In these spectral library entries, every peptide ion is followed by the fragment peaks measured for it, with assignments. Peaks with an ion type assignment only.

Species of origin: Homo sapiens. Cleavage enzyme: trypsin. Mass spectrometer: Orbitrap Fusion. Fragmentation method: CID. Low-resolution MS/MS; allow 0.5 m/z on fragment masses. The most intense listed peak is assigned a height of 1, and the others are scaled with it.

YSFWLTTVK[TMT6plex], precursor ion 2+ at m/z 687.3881
376.28   1.00 = y1
677.36   0.46 = y4
475.35   0.36 = y2
980.39   0.32 = b8-H2O
998.46   0.29 = b8
669.35   0.28 = a5
790.48   0.21 = y5
576.35   0.21 = y3
881.37   0.14 = b7-H2O
697.27   0.12 = b5
976.52   0.11 = y6
899.28   0.10 = b7
562.34   0.09 = y7^2
584.24   0.07 = b4
780.27   0.07 = b6-H2O
882.33   0.05 = b7-H2O+i
981.36   0.05 = b8-H2O+i
999.39   0.04 = b8+i
377.11   0.04 = y1+i
798.27   0.04 = b6
900.16   0.04 = b7+i
577.40   0.04 = y3+i
659.30   0.03 = y4-H2O
Probability correct: 99%

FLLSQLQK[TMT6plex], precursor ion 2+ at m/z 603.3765
504.31   1.00 = y2
594.51   0.79 = precursor-H2O^2
376.24   0.73 = y1
473.32   0.71 = y6^2
617.40   0.64 = y3
832.44   0.47 = y5
702.35   0.40 = b6
589.30   0.29 = b5
830.45   0.24 = b7
261.10   0.23 = b2
745.46   0.20 = y4
571.37   0.18 = b5-H2O
374.22   0.13 = b3
416.80   0.12 = y5^2
945.49   0.11 = y6
703.21   0.11 = b6+i
461.17   0.10 = b4
233.21   0.09 = a2
487.27   0.08 = y2-NH3
505.22   0.07 = y2+i
812.49   0.06 = b7-H2O
Probability correct: 99%

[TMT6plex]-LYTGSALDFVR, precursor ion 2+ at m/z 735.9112
1050.53   1.00 = b8
421.24   0.56 = y3
1128.50   0.41 = y10
864.59   0.30 = y8
343.20   0.19 = b1
965.45   0.18 = y9
1296.66   0.16 = b10
506.26   0.14 = b2
822.53   0.12 = b6
1197.58   0.11 = b9
751.30   0.10 = b5
607.27   0.10 = b3
935.43   0.09 = b7
1129.51   0.08 = y10+i
1051.46   0.08 = b8+i
315.22   0.08 = a1
720.50   0.07 = y6
807.46   0.06 = y7
422.10   0.05 = y3+i
536.29   0.05 = y4
Probability correct: 99%

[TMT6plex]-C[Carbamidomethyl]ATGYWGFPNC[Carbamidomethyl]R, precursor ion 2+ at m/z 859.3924
1172.45   1.00 = b8
1328.52   0.41 = y11
546.17   0.41 = y4
1156.44   0.37 = y9
750.31   0.35 = y6
1257.52   0.34 = y10
782.37   0.31 = b5
936.45   0.26 = y7
1025.44   0.26 = b7
968.40   0.25 = b6
390.21   0.25 = b1
529.24   0.21 = y4-NH3
461.20   0.20 = b2
850.60   0.17 = precursor-H2O^2
362.16   0.16 = a1
1144.49   0.15 = a8
601.22   0.15 = b4-H2O
562.20   0.13 = b3
619.30   0.13 = b4
1099.39   0.12 = y8
693.33   0.12 = y5
1543.66   0.09 = b11
1173.42   0.09 = b8+i
969.51   0.09 = b6+i
1383.52   0.08 = b10
754.33   0.08 = a5
937.43   0.08 = y7+i
433.22   0.06 = a2
751.17   0.06 = y6+i
733.21   0.06 = y6-NH3
Probability correct: 99%

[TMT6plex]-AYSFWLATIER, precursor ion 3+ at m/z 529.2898
589.26   1.00 = y5
534.85   0.97 = b7^2
499.29   0.76 = b6^2
518.28   0.75 = y4
585.42   0.49 = b8^2
698.32   0.40 = b4
884.43   0.38 = b5
702.36   0.31 = y6
632.87   0.30 = b9-H2O^2
442.78   0.28 = b5^2
641.98   0.22 = b9^2
590.21   0.15 = y5+i
417.21   0.13 = y3
885.40   0.10 = b5+i
444.71   0.10 = y7^2
571.34   0.09 = y5-H2O
304.13   0.08 = y2
519.32   0.08 = y4+i
576.39   0.08 = b8-H2O^2
342.80   0.07 = y6-H2O^2
551.29   0.06 = b3
703.37   0.06 = y6+i
699.38   0.05 = b4+i
Probability correct: 99%